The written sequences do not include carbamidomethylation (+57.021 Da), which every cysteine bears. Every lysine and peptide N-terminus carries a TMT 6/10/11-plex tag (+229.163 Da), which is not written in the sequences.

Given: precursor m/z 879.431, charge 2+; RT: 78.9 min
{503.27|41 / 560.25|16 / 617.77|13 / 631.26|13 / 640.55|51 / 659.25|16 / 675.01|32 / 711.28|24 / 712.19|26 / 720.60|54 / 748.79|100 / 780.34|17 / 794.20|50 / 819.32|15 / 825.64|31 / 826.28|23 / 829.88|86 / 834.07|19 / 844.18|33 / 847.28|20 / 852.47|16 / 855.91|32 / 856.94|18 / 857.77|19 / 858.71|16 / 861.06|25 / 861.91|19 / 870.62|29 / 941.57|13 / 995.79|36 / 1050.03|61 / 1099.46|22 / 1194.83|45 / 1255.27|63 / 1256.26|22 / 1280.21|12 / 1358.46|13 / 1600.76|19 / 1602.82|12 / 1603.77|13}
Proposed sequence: GLCVCSSFDQTVR, probability 0.99
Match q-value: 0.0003 | Source protein: Dynein axonemal assembly factor 10 (DNAAF10, Q96MX6) | Taxon: Homo sapiens | Measured neutral mass: 1756.847 Da
Interpreted peaks:
503.27 y(4)
560.25 b(3)
631.26 a(4)
659.25 b(4)
819.32 b(5)
852.47 y(7)
870.62 prec-H2O++
1099.46 y(9)
1358.46 y(11)

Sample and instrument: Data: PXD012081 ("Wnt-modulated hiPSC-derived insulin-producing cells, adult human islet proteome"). organism=Homo sapiens. Sample details: run type: fraction series; material: hiPSC-derived pancreatic endocrine cells and adult pancreatic islets (mixed in TMT pool); extract: basic pH reversed-phase peptide fraction. enzyme=trypsin. Instrument used: Orbitrap Fusion. Fragmentation used: CID. The fragment scans are low resolution (about ±0.5 m/z).